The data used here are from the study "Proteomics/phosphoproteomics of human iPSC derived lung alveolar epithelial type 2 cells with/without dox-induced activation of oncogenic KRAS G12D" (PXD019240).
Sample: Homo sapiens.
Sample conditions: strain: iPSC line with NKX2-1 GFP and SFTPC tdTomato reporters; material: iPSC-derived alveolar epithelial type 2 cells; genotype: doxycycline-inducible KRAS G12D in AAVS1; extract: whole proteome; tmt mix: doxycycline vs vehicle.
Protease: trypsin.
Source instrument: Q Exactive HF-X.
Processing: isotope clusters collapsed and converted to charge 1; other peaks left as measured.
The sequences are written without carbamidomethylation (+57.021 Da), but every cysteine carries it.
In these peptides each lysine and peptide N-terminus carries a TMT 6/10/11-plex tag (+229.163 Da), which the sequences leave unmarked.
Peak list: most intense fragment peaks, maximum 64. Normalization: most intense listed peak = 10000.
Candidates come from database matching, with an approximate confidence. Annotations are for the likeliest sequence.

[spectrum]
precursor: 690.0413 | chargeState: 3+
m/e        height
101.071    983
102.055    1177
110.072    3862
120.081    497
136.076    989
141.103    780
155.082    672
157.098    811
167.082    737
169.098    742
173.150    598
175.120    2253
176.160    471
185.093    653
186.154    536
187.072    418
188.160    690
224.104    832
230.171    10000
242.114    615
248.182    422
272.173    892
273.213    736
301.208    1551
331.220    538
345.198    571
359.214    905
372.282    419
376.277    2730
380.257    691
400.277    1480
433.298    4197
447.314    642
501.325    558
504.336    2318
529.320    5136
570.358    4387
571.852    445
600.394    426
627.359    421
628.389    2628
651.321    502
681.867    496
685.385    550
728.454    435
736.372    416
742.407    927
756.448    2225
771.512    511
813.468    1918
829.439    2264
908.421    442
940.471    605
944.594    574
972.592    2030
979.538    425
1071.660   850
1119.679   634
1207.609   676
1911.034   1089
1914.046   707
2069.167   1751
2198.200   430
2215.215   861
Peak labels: {"376.277": "y1", "433.298": "y2", "570.358": "y3", "685.385": "y4", "742.407": "y5", "829.439": "y6", "301.208": "b1", "400.277": "b2", "529.320": "b3", "628.389": "b4", "756.448": "b5", "813.468": "b6", "940.471": "y7-H2O", "979.538": "b8-H2O", "273.213": "a1", "372.282": "a2", "501.325": "a3", "600.394": "a4", "728.454": "a5", "155.082": "internal GP", "157.098": "internal PS-CO", "167.082": "internal PS-H2O", "185.093": "internal PS", "224.104": "internal GPS-H2O", "242.114": "internal GPS", "101.071": "imm. Q", "102.055": "imm. E", "110.072": "imm. H", "230.171": "whole tag"}
Putative IDs:
#1 AVEVQGPSLESGDHGK (99%)
Formula: C83[13C]8H148N22[15N]2O30 | Calculated mass: 2067.1002 Da | Share of listed intensity explained: 66% | Protein: Neuroblast differentiation-associated protein AHNAK (AHNAK, Q09666) | Protein's organism: Homo sapiens | Order not shown by the fragments: P7-E10